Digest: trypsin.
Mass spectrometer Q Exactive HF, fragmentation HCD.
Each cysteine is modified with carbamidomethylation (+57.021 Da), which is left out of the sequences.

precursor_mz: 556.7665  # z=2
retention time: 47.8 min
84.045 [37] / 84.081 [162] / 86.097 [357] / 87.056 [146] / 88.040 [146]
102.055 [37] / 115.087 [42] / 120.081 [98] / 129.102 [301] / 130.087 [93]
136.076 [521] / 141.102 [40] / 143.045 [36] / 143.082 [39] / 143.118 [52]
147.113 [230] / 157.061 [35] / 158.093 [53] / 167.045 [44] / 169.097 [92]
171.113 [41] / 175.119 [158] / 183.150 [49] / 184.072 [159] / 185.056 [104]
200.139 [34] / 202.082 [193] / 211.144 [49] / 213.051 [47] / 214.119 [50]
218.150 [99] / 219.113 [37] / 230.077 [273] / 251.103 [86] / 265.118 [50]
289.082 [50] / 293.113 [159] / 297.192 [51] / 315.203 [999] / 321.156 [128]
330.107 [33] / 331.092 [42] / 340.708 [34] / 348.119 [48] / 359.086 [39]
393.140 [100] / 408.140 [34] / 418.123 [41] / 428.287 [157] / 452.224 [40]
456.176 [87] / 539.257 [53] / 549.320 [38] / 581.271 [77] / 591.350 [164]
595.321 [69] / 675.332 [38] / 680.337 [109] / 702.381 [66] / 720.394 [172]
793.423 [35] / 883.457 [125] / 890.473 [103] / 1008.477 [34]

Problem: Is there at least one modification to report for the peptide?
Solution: No, none.

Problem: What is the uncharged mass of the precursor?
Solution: 1111.518 Da, i.e. (m/z − 1.00728) × 2.

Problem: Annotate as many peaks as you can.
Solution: 147.11 y1, 218.15 y2, 315.20 y3, 428.29 y4, 591.35 y5, 720.39 y6, 883.46 y7, 230.08 b2, 393.14 b3, 129.10 y1-H2O, 130.09 y1-NH3, 200.14 y2-H2O, 297.19 y3-H2O, 702.38 y6-H2O, 213.05 b2-NH3, 87.06 a1, 202.08 a2, 141.10 int PA-CO, 169.10 int PA, 183.15 int LP-CO, 211.14 int LP, 265.12 int YE-CO, 293.11 int YE, 408.14 int DYE, 456.18 int YEY, 84.05 imm. E-H2O, 84.08 imm. K-NH3, 86.10 imm. L/I, 88.04 imm. D, 102.06 imm. E, 136.08 imm. Y

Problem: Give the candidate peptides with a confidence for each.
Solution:
* NDYEYLPAK | near certain, 99%
Further peaks fit a co-eluting peptide: LKESHIAPLVEYNR [z=3] - 175.12 y1, 452.22 y3, 581.27 y4, 595.32 b5, 680.34 y5, 793.42 y6, 890.47 y7